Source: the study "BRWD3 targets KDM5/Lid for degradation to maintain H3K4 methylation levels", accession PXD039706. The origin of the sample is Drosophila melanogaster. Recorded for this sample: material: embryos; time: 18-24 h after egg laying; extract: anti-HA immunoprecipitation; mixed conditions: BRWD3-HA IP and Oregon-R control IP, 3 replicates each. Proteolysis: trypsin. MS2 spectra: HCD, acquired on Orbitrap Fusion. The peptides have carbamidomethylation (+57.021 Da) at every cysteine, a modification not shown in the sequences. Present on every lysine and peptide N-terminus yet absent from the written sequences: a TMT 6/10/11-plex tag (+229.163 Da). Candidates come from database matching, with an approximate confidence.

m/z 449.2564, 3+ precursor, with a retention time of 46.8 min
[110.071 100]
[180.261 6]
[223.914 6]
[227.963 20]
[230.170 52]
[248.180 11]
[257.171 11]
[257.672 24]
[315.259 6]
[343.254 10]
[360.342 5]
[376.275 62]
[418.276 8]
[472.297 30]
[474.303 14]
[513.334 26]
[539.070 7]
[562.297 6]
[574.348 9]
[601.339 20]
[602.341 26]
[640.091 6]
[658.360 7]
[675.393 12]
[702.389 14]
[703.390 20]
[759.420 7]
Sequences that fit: {"LEETMHK": "99%"}
Modifications: only the fixed ones | Molecular formula: C53[13C]8H102N12[15N]2O17S | Monoisotopic mass: 1344.7477 Da | Precursor mass error: -0.3 ppm | Bond coverage: 6 of 6 | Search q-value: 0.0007 | Precursor neutral mass: 1344.747 Da | Order not fixed by the main ion series: none
Fragment annotation: 110.071: imm. H, 230.170: whole tag, 257.171: y2 2+, 315.259: a1, 343.254: b1, 376.275: y1, 472.297: b2, 513.334: y2, 601.339: b3, 702.389: b4